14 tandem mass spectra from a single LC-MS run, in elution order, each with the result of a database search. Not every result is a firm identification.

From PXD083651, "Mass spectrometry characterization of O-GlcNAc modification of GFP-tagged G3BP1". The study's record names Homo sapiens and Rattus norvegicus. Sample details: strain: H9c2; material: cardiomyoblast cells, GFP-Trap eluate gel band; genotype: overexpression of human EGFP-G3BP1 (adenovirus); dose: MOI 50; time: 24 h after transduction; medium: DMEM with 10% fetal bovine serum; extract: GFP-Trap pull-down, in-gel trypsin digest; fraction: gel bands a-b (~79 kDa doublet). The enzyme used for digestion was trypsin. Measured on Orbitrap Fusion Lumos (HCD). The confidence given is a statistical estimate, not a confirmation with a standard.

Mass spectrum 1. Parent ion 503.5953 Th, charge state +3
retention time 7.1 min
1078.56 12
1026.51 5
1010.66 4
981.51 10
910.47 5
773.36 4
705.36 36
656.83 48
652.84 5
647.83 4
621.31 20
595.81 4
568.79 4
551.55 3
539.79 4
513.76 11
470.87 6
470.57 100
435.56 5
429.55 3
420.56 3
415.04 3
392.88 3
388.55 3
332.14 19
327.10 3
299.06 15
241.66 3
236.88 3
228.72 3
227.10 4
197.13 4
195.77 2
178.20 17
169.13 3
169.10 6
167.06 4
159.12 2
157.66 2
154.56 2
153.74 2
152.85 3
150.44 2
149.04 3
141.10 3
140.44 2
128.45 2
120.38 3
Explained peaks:
- y3, 332.14
- y7, 773.36
- y9, 1026.51
- y9 2+, 513.76
- y11 2+, 621.31
- y12 2+, 656.83
- y13 2+, 705.36
- y13 3+, 470.57
- b2, 197.13
- y10-H2O 2+, 568.79
- y12-H2O 2+, 647.83
- a2, 169.13
Candidate: VPASQPRPESKPES (90%)

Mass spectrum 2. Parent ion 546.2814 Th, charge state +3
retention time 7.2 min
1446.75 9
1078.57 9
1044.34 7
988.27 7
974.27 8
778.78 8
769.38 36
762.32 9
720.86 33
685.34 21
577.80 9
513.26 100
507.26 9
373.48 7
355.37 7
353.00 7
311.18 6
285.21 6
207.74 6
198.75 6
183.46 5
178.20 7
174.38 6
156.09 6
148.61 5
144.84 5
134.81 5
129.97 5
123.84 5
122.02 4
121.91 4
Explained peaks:
- y10 2+, 577.80
- y12 2+, 685.34
- y13 2+, 720.86
- y14 2+, 769.38
- y14 3+, 513.26
Candidate: VPASQPRPESKPESQ (90%)

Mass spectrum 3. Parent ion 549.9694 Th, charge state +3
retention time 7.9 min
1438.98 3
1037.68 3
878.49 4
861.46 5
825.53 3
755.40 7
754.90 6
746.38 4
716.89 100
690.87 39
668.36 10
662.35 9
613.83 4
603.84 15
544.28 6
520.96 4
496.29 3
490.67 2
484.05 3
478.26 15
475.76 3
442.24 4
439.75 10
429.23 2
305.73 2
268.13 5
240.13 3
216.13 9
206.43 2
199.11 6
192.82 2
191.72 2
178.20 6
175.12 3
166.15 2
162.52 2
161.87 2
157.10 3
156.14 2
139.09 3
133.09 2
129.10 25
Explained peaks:
- y1, 175.12
- y7, 878.49
- y7 2+, 439.75
- y8 2+, 496.29
- y10 2+, 603.84
- y11 2+, 668.36
- y12 2+, 716.89
- y12 3+, 478.26
- y13 3+, 520.96
- b2, 216.13
- b3 2+, 157.10
- y7-NH3, 861.46
- b2-NH3, 199.11
Candidate: SKPESQIPPQRPQR (90%)

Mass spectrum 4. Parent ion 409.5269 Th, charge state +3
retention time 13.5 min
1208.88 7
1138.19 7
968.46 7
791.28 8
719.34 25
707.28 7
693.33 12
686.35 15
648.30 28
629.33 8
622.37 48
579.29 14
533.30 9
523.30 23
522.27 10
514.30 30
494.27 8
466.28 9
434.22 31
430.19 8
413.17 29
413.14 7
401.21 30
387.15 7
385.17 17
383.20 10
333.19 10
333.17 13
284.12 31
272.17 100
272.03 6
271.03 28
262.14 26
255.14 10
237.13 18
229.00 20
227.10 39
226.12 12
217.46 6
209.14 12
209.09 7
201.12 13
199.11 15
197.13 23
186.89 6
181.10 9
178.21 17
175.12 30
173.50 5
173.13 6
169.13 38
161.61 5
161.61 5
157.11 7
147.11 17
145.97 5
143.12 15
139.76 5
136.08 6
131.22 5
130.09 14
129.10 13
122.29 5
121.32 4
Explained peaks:
- y1, 175.12
- y2, 272.17
- y3, 401.21
- y4, 514.30
- y5, 629.33
- y6, 686.35
- b2, 227.10
- b3, 284.12
- b4, 413.17
- y1-H2O, 157.11
- y2-NH3, 255.14
- y3-H2O, 383.20
- b2-H2O, 209.09
- a2, 199.11
- a4, 385.17
Candidate: [Delta:H(2)C(2)]-EAGEQGDIEPR (85%)

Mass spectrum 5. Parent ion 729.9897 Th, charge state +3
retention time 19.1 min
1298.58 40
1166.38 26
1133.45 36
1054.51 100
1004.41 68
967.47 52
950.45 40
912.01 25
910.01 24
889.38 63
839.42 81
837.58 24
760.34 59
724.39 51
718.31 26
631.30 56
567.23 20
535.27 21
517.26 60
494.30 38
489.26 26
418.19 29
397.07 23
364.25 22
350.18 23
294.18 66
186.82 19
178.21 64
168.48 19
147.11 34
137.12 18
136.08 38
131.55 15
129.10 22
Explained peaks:
- y1, 147.11
- y2, 294.18
- y4, 494.30
- y6, 724.39
- y7, 839.42
- y8, 967.47
- y9, 1054.51
- y11, 1298.58
- b3, 418.19
- b4, 517.26
- b5, 631.30
- b6, 760.34
- b7, 889.38
- b8, 1004.41
- b9, 1133.45
- b9 2+, 567.23
- y1-H2O, 129.10
- y8-NH3, 950.45
- a4, 489.26
Candidate: RNM[Oxidation]VNEEDESQDTETVFK selected as M+1 (99%)

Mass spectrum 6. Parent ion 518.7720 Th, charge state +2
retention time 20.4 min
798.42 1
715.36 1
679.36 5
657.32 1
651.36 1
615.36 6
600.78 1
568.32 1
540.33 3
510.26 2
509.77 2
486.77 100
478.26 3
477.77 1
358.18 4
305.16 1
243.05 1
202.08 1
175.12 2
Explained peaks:
- y1, 175.12
- y5, 679.36
- b2, 202.08
- b3, 358.18
- b5, 568.32
- b6, 715.36
- y2-NH3, 305.16
- y5-CH4SO, 615.36
- b6-CH4SO, 651.36
- b7-CH4SO, 798.42
- a5, 540.33
- precursor-CH4SO 2+, 486.77
- precursor-H2O 2+, 509.77
- precursor-NH3 2+, 510.26
Candidate: SNRPIM[Oxidation]FR (90%)

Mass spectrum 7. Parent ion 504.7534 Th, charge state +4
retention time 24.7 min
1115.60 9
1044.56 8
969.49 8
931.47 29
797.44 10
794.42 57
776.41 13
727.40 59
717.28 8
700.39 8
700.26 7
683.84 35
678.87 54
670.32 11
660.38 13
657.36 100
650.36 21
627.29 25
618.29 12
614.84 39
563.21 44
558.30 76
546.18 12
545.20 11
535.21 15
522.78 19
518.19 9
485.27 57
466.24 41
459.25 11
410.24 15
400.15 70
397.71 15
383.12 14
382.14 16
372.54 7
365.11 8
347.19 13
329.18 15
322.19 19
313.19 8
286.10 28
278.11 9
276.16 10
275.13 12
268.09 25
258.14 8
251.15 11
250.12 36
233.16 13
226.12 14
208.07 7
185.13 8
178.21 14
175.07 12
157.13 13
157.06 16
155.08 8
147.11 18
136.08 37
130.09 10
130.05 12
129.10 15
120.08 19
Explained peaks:
- y1, 147.11
- y2, 276.16
- y3, 347.19
- y6, 657.36
- y6 2+, 329.18
- y7, 794.42
- y7 2+, 397.71
- y8, 931.47
- y8 2+, 466.24
- y9, 1044.56
- y9 2+, 522.78
- y10, 1115.60
- y10 2+, 558.30
- y10 3+, 372.54
- y11 2+, 614.84
- y11 3+, 410.24
- y12 2+, 650.36
- y13 2+, 678.87
- y14 2+, 727.40
- y14 3+, 485.27
- b2, 286.10
- b3, 400.15
- b4, 563.21
- b6, 717.28
- y1-H2O, 129.10
- y1-NH3, 130.09
- y2-H2O, 258.14
- y7-H2O, 776.41
- b2-H2O, 268.09
- b3-H2O, 382.14
- b3-NH3, 383.12
- b4-H2O, 545.20
- b4-NH3, 546.18
- b6-NH3, 700.26
- a1, 130.05
- a4, 535.21
- int. PG, 155.08
- int. AI-CO, 157.13
- int. AI, 185.13
- int. PGA, 226.12
- int. NY-CO, 250.12
- int. IH, 251.15
- int. HH, 275.13
- int. NY, 278.11
- int. GAIA, 313.19
- int. AIH, 322.19
- int. AIHH, 459.25
- Y immonium, 136.08
Candidate: [Acetyl]-DQNYPGAIAIHHPNVAEK (30%)

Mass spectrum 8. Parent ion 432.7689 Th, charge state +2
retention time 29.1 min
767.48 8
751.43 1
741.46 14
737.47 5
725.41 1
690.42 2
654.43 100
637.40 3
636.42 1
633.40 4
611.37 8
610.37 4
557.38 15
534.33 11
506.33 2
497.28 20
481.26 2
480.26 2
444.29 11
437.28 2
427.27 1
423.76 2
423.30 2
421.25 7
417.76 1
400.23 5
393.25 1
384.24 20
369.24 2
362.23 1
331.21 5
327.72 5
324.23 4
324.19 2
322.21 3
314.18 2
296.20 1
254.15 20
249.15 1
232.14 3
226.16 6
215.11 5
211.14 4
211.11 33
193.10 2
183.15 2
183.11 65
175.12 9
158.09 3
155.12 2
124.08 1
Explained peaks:
- y1, 175.12
- y5, 557.38
- y6, 654.43
- y6 2+, 327.72
- y7, 741.46
- b1, 124.08
- b2, 211.11
- b7, 690.42
- y1-NH3, 158.09
- y6-NH3, 637.40
- y7-H2O 2+, 362.23
- b2-H2O, 193.10
- a2, 183.11
- precursor-H2O 2+, 423.76
- int. PVG, 254.15
Candidate: [Delta:H(2)C(2)]-PSPVGLLR (65%)

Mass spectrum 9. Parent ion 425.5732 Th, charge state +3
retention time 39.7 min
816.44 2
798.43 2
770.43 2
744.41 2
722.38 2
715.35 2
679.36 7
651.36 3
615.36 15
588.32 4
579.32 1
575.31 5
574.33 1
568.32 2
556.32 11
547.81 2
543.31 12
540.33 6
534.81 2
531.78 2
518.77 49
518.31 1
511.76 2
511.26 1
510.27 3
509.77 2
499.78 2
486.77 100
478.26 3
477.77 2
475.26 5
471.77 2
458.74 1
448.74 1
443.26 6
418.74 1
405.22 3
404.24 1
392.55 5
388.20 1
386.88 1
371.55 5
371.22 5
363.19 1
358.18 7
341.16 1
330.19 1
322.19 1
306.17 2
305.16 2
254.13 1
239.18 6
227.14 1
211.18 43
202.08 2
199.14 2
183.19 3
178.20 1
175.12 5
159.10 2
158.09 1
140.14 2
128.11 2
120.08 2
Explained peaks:
- y1, 175.12
- y2, 322.19
- y5, 679.36
- y7 2+, 475.26
- y8 2+, 518.77
- y9 2+, 575.31
- b2, 239.18
- y1-NH3, 158.09
- y2-NH3, 305.16
- y3-CH4SO, 405.22
- y4-CH4SO, 518.31
- y5-CH4SO, 615.36
- y7-CH4SO 2+, 443.26
- y8-CH4SO 2+, 486.77
- y8-H2O 2+, 509.77
- y9-CH4SO 2+, 543.31
- b5-NH3, 579.32
- a2, 211.18
- precursor-CH4SO 3+, 404.24
- int. SNR, 358.18
- F immonium, 120.08
Candidate: [Delta:H(2)C(2)]-VLSNRPIM[Oxidation]FR (85%)

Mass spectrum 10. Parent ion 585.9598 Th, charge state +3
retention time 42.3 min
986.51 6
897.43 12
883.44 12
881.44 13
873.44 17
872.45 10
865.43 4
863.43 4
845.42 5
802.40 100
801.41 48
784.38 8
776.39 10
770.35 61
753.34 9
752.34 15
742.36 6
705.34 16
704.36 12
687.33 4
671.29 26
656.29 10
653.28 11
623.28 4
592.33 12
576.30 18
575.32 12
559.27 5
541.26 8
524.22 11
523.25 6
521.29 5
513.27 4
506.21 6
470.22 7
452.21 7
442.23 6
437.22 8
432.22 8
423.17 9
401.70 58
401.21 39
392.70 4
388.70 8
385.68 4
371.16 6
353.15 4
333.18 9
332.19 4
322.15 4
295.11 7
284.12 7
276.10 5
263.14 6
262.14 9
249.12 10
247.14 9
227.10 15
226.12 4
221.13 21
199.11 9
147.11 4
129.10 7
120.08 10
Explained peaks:
- y1, 147.11
- y2, 262.14
- y3, 333.18
- y6, 576.30
- y7, 705.34
- y8, 802.40
- y8 2+, 401.70
- y9, 873.44
- y9 2+, 437.22
- y10, 986.51
- b2, 295.11
- b3, 423.17
- b4, 524.22
- b5, 671.29
- b6, 770.35
- b7, 883.44
- y1-H2O, 129.10
- y6-NH3, 559.27
- y7-H2O, 687.33
- y8-H2O, 784.38
- y8-H2O 2+, 392.70
- b4-H2O, 506.21
- b5-H2O, 653.28
- b6-H2O, 752.34
- b7-H2O, 865.43
- a6, 742.36
- int. PE-CO, 199.11
- int. TF-CO, 221.13
- int. PE, 227.10
- int. FV, 247.14
- int. TF, 249.12
- int. M[Oxidation]Q, 276.10
- int. PEG, 284.12
- int. PEGS, 371.16
- int. PEGSV, 470.22
- int. PEGSVA, 541.26
- F immonium, 120.08
Candidate: FM[Oxidation]QTFVLAPEGSVAN[Deamidated]K (99%)

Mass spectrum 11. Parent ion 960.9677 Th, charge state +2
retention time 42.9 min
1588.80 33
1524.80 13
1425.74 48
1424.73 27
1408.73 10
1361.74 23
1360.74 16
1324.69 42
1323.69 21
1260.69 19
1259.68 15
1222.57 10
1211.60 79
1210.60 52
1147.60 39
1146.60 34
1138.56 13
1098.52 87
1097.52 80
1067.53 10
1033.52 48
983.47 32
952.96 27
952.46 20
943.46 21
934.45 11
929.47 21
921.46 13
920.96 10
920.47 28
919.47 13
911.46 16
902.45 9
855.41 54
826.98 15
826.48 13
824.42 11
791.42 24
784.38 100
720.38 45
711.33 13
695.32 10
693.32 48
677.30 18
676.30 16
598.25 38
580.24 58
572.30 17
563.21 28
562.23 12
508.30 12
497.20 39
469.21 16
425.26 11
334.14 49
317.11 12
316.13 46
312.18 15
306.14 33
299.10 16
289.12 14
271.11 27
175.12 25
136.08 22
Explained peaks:
- y1, 175.12
- y2, 312.18
- y3, 425.26
- y4, 572.30
- y6, 784.38
- y7, 855.41
- y8, 983.47
- y9, 1097.52
- y10, 1210.60
- y11, 1323.69
- y12, 1424.73
- b2, 334.14
- b3, 497.20
- b4, 598.25
- b5, 711.33
- b6, 824.42
- y4-CH4SO, 508.30
- y6-CH4SO, 720.38
- y7-CH4SO, 791.42
- y8-CH4SO, 919.47
- y9-CH4SO, 1033.52
- y10-CH4SO, 1146.60
- y11-CH4SO, 1259.68
- y12-CH4SO, 1360.74
- b2-H2O, 316.13
- b2-NH3, 317.11
- b4-H2O, 580.24
- b5-H2O, 693.32
- a2, 306.14
- a3, 469.21
- precursor-NH3 2+, 952.46
- Y immonium, 136.08
- precursor-NH3 2+ M+1, 952.96
- y9 M+1, 1098.52
- y10-CH4SO M+1, 1147.60
- y11-CH4SO M+1, 1260.69
- y12-CH4SO M+1, 1361.74
Candidate: [Acetyl]-QYYTLLNQAPDM[Oxidation]LHR (90%)

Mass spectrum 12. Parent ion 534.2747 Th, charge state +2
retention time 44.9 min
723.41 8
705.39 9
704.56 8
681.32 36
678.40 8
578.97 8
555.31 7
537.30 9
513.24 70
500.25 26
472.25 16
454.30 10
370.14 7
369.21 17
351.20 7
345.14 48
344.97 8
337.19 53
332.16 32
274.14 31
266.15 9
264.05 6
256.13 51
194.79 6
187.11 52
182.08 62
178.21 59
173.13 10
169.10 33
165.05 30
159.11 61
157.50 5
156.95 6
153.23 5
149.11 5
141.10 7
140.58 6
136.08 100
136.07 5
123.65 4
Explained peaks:
- y1, 182.08
- y2, 345.14
- y4, 513.24
- y6, 681.32
- b2, 187.11
- b3, 274.14
- b6, 555.31
- b8, 723.41
- b2-H2O, 169.10
- b3-H2O, 256.13
- b4-H2O, 369.21
- b6-H2O, 537.30
- b8-H2O, 705.39
- a2, 159.11
- int. PAP, 266.15
- int. PAY, 332.16
- int. PAPA, 337.19
- int. PAPAY, 500.25
- Y immonium, 136.08
Candidate: SVSIPAPAYY (99%)

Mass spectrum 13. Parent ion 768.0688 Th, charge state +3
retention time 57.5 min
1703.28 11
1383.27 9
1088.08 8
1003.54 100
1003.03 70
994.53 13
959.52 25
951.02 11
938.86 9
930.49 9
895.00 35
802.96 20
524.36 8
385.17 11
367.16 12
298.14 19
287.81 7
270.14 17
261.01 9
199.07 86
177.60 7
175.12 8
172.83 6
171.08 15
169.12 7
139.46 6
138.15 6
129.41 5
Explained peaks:
- y1, 175.12
- y15 2+, 895.00
- y16 2+, 959.52
- y17 2+, 1003.03
- b2, 199.07
- b3, 298.14
- b4, 385.17
- y17-NH3 2+, 994.53
- b4-H2O, 367.16
- a2, 171.08
- a3, 270.14
- y17 2+ M+1, 1003.54
Candidate: [Delta:H(2)C(2)]-DGVSEGQFQQVLHHELLAIR (40%)

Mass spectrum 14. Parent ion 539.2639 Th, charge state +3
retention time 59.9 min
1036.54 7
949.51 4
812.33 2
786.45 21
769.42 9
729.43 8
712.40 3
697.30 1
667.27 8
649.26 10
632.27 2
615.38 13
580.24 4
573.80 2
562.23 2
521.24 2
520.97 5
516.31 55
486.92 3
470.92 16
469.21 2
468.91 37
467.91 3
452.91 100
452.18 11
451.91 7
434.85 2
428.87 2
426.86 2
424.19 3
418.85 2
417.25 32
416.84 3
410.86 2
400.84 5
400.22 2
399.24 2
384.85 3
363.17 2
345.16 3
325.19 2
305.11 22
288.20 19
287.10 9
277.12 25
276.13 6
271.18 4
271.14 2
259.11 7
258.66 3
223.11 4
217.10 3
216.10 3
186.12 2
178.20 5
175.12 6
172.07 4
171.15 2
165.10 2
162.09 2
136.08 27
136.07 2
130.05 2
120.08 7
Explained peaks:
- y1, 175.12
- y2, 288.20
- y3, 417.25
- y4, 516.31
- y4 2+, 258.66
- y5, 615.38
- y6, 729.43
- y7, 786.45
- y8, 949.51
- y9, 1036.54
- y12 3+, 486.92
- b2, 305.11
- b3, 452.18
- b4, 580.24
- b5, 667.27
- y2-NH3, 271.18
- y3-H2O, 399.24
- y3-NH3, 400.22
- y6-NH3, 712.40
- y7-NH3, 769.42
- y10-H2O 2+, 573.80
- b2-H2O, 287.10
- b4-H2O, 562.23
- b5-H2O, 649.26
- b6-H2O, 812.33
- a1, 130.05
- a2, 277.12
- a3, 424.19
- int. GN, 172.07
- int. QS, 216.10
- int. GNV, 271.14
- int. FQ, 276.13
- int. FQS-H2O, 345.16
- int. FQS, 363.17
- F immonium, 120.08
- Y immonium, 136.08
Candidate: [Acetyl]-DFFQSYGNVVELR (85%)